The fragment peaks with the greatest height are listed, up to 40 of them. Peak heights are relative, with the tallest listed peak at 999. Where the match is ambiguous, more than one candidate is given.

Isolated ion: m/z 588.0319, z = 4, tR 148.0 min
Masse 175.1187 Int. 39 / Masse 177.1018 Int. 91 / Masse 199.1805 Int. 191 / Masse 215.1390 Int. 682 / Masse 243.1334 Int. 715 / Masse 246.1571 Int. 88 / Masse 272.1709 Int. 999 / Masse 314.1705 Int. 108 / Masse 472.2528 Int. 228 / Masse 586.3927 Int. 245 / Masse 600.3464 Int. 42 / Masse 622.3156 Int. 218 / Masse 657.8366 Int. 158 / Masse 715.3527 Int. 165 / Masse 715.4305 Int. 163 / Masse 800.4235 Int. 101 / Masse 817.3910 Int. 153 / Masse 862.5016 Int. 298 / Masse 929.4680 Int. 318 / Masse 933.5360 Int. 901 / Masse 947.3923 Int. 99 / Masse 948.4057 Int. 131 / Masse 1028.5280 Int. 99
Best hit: IADGDLMGFDASQVEAEKPEAR 99%
Formula: C99H157N27O37S
Precursor mass error: +1.3 ppm
Intensity explained: 26%
Backbone bonds with an ion: 11 of 21
Residues whose order the peaks leave open: I1-M7, G8-F9, S12-Q13, A16-E17, P19-E20
Fragment assignments:
175.1187	y1
246.1571	y2
472.2528	y4
600.3464	y5
622.3156	y11^2
657.8366	y12^2
715.3527	y13^2
800.4235	y7
817.3910	y15^2
929.4680	y8
1028.5280	y9

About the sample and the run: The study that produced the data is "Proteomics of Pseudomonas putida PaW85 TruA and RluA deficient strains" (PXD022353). organism=Pseudomonas putida KT2440. Sample details: strain: PaW85 (KT2440 isogenic); material: whole cells; genotype: wild type; medium: M9 glucose + casamino acids; time: mid-log phase. Proteins were cut into peptides with trypsin. The spectra were recorded on LTQ Orbitrap XL.